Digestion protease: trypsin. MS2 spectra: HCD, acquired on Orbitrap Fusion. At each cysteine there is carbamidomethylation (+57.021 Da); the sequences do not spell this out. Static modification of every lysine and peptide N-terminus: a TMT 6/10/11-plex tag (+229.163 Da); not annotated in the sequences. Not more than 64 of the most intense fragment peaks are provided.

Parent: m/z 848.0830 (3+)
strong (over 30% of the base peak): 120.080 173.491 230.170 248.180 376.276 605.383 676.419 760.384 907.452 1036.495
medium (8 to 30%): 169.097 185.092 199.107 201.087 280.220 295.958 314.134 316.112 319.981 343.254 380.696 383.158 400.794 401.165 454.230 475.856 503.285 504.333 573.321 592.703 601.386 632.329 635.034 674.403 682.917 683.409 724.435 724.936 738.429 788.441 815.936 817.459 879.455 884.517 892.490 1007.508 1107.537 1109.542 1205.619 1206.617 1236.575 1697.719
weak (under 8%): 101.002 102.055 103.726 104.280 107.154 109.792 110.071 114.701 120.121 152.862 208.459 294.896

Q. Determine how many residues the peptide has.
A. The peptide has 18 residues.

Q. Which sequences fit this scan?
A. ICEQFEAETPTDSEATQK
Confidence: 99%

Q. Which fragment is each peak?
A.
102.055,immonium E
120.080,immonium F
230.170,tag ion
314.134,PTD internal
343.254,b1
376.276,y1
401.165,PTDS internal
503.285,b2
504.333,y2
605.383,y3
632.329,b3
676.419,y4
760.384,b4
788.441,y5-NH3
879.455,a5
892.490,y6
907.452,b5
1007.508,y7
1036.495,b6
1107.537,b7
1205.619,y9
1206.617,y9 M+1
1236.575,b8

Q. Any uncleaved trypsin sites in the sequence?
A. There are none.

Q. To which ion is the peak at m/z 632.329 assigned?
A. The ion at m/z 632.329 is b3, corresponding to the first 3 residues (ICE), charge 1+.